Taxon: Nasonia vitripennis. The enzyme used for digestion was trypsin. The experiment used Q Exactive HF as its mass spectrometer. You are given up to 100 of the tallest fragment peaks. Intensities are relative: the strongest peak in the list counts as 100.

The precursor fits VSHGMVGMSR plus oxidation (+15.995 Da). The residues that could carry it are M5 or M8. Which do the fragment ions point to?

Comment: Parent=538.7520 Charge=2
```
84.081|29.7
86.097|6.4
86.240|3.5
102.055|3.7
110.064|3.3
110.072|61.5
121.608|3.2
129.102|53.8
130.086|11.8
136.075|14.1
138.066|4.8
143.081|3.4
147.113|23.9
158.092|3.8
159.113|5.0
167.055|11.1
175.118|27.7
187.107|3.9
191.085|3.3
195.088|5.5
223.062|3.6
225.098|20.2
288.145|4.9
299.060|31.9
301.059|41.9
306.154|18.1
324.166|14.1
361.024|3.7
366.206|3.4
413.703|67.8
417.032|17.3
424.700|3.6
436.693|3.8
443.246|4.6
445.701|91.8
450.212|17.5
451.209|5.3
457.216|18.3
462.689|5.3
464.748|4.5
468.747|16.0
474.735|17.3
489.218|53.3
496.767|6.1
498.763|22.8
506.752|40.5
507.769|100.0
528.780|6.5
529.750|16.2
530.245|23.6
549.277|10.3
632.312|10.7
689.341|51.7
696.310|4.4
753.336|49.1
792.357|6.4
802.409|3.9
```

The modification lies on M5, hence VSHGM(ox)VGMSR. A modification at M5 accounts for y4 at 450.212 and y5 at 549.277, whereas one at M8 does not.

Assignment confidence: very high
Assigned peaks: 175.118 = y1 | 450.212 = y4 | 549.277 = y5 | 696.310 = y6 | 753.336 = y7 | 445.701 = y8(2+) | 489.218 = y9(2+) | 187.107 = b2 | 324.166 = b3 | 158.092 = y1-17 | 632.312 = y6-64 | 689.341 = y7-64 | 413.703 = y8-64(2+) | 436.693 = y8-18(2+) | 457.216 = y9-64(2+) | 306.154 = b3-18 | 159.113 = a2 | 506.752 = p-64(2+) | 529.750 = p-18(2+) | 530.245 = p-17(2+) | 110.072 = imm H